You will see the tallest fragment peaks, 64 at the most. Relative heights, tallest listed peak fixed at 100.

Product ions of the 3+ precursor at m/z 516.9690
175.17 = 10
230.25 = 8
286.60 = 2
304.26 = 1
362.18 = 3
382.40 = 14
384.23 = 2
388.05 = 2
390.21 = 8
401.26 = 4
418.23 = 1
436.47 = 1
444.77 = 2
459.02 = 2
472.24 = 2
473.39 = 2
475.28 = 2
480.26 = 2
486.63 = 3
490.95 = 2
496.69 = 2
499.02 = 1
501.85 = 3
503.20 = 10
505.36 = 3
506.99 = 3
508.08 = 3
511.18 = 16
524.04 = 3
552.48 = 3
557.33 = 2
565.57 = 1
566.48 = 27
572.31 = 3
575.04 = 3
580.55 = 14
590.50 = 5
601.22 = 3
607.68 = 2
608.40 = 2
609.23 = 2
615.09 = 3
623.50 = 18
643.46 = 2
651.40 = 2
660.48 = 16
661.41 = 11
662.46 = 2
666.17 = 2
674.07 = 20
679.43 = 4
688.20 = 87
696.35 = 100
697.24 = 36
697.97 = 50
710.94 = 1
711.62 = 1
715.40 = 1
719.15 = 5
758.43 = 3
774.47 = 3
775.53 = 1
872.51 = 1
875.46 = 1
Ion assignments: 175.17 y1, 362.18 a1, 390.21 b1, 401.26 y3-17, 444.77 y5^2+, 480.26 y6^2+, 503.20 b2, 511.18 prec-18^3+, 524.04 y7^2+, 566.48 b6^2+, 572.31 b3-18, 580.55 y8^2+, 590.50 b3, 623.50 b7^2+, 643.46 b4-18, 688.20 b8^2+, 774.47 b5
Ranked matches:
  (tmt)-C(cam)LSALK(tmt)NER 0.99
PTMs: a TMT 6/10/11-plex tag on the N-terminus, carbamidomethylation on C1 and a TMT 6/10/11-plex tag on K6
Elemental formula: C60[13C]8H119N17[15N]2O19S
Share of listed intensity explained: 39%
Protein match: 6-phosphogluconate dehydrogenase, decarboxylating 1 (GND1, P38720)
Position in protein: 287-295
Species: Saccharomyces cerevisiae
Precursor neutral mass: 1547.885 Da
Stretches of unproven order: none

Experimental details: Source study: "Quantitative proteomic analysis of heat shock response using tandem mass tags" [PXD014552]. The sample originates from Saccharomyces cerevisiae. Conditions of this sample: run type: fraction series; method: TMT 2-plex, multinotch SPS-MS3, Orbitrap Fusion; fraction: super-fraction 11. Fragment m/z values are accurate only to about 0.5.